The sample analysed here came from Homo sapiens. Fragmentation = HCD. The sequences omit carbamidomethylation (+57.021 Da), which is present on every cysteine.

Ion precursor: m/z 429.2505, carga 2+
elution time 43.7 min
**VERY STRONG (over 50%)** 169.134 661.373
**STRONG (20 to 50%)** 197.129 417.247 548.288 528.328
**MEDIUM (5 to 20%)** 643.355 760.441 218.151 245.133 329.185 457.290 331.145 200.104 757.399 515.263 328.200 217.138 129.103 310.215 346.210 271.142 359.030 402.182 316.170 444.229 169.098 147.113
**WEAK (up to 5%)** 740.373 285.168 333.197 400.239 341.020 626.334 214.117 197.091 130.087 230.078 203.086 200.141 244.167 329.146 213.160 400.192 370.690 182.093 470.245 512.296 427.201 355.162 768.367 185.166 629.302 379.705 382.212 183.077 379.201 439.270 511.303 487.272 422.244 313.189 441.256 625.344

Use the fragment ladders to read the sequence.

The neutral mass is 856.486 Da for the 2+ precursor at m/z 429.2505.

From the C-terminus, the y series, with water plus one proton (19.018) as its origin:
y1 147.113: +128.095 = K
y2 218.151: +71.038 = A
y3 346.210: +128.059 = Q
y4 417.247: +71.037 = A
y5 548.288: +131.041 = M
y6 661.373: +113.085 = L/I
y7 760.441: +99.068 = V
What is left from the last y ion to MH+: 97.05 = P

b series, reading in from the N-terminus, initial value a proton (1.007):
b2 197.129: +196.122 = tentatively P + V, order unknown
b3 310.215: +113.086 = L/I
b4 441.256: +131.041 = M
b5 512.296: +71.040 = A
What remains between the final b ion and the whole peptide (MH+, less water)? 327.19 = a stretch that the mass alone does not identify

The peptide in the match is PVLMAQAK, at 856.484 Da by calculation. Caveat: nothing in these steps tells L from I.

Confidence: 0.99
Assignments: y1-H2O 129.103, y1-NH3 130.087, y1 147.113, a2 169.134, int(VL-CO) 185.166, b2 197.129, int(AQ) 200.104, y2-H2O 200.141, int(MA) 203.086, int(VL) 213.160, int(LM-CO) 217.138, y2 218.151, int(LM) 245.133, int(AQA) 271.142, b3 310.215, int(LMA) 316.170, y3-H2O 328.200, y3-NH3 329.185, int(MAQ) 331.145, y3 346.210, int(MAQA) 402.182, y4 417.247, b4 441.256, int(LMAQ) 444.229, b5 512.296, y5 548.288, y6 661.373, y7 760.441